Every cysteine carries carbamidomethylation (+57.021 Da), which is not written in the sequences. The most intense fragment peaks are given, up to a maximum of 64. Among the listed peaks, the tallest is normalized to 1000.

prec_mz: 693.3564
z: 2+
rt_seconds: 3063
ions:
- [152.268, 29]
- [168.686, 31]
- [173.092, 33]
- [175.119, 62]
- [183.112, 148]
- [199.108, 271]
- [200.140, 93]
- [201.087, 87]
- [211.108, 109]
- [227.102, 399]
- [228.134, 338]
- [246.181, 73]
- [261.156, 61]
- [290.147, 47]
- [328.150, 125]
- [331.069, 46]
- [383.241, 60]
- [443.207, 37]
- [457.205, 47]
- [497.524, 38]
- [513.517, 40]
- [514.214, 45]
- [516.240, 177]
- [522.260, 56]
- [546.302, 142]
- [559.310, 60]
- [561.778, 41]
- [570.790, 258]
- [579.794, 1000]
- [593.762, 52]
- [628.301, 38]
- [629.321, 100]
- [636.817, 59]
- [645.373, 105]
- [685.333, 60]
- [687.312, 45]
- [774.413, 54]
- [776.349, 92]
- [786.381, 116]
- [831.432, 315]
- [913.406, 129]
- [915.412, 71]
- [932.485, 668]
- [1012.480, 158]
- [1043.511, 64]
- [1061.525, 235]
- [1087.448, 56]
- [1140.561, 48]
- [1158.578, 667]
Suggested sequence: INPETGEVYHVK
Match probability: 99%
PTMs: none
Elemental formula: C62H96N16O20
Mass error: -0.3 ppm
Intensity explained: 74%
Bonds covered: 10 of 11
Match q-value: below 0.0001
From protein: Adenylate kinase (adk, O66490)
Location: 126-137
Species: Aquifex aeolicus
Residues whose order the peaks leave open: V11-K12
Peak annotations:
246.181 → y_2+
383.241 → y_3+
546.302 → y_4+
645.373 → y_5+
774.413 → y_6+
831.432 → y_7+
932.485 → y_8+
1061.525 → y_9+
1158.578 → y_10+
579.794 → y_10++
636.817 → y_11++
228.134 → b_2+
1043.511 → y_9-H2O+
522.260 → y_9-H2O++
1140.561 → y_10-H2O+
570.790 → y_10-H2O++
628.301 → y_11-NH3++
211.108 → b_2-NH3+
200.140 → a_2+
199.108 → internal PE-CO
227.102 → internal PE
328.150 → internal PET
514.214 → internal PETGE

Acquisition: The sample under study is from Aquifex aeolicus. Experimental condition: strain: VF5; material: cells; medium: SME mineral medium with thiosulfate under H2/CO2; time: late exponential phase; extract: total protein extract (5% SDS), S-Trap digestion. The proteins underwent trypsin digestion. Instrument: Q Exactive, HCD.